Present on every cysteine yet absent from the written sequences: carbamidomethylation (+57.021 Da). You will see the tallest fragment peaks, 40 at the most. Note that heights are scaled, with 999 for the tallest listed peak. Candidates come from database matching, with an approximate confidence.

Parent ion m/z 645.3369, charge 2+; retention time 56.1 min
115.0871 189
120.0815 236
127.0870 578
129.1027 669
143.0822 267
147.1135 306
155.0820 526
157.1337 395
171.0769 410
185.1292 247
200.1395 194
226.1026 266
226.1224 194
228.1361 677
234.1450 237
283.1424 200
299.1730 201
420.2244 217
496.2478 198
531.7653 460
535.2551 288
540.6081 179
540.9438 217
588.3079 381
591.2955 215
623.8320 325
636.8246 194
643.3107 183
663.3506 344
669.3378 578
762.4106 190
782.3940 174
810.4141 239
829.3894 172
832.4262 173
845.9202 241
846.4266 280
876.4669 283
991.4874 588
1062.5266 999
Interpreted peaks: 147.11 (y1), 234.15 (y2), 420.22 (y3), 535.26 (y4), 663.35 (y5), 762.41 (y6), 876.47 (y7), 991.49 (y8), 496.25 (y8 2+), 1062.53 (y9), 531.77 (y9 2+), 588.31 (y10 2+), 228.14 (b2), 299.17 (b3), 129.10 (y1-H2O), 200.14 (a2), 636.82 (precursor-NH3 2+), 157.13 (internal IA-CO), 185.13 (internal IA)
Hits:
1. [Carbamyl]-AIADNVKDWSK, probability 85%
2. something else, probability 15%
Modifications: carbamylation on the N-terminus
Molecular formula: C56H88N16O19
Precursor error: +14.0 ppm
Share of listed intensity explained: 55%
Bond coverage: 10 of 10

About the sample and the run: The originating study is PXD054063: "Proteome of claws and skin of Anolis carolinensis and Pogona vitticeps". The study covers Anolis carolinensis and Pogona vitticeps. Experimental condition: material: back skin. Cleavage enzyme: trypsin. Spectra were acquired by HCD fragmentation; the instrument was Orbitrap Exploris 480.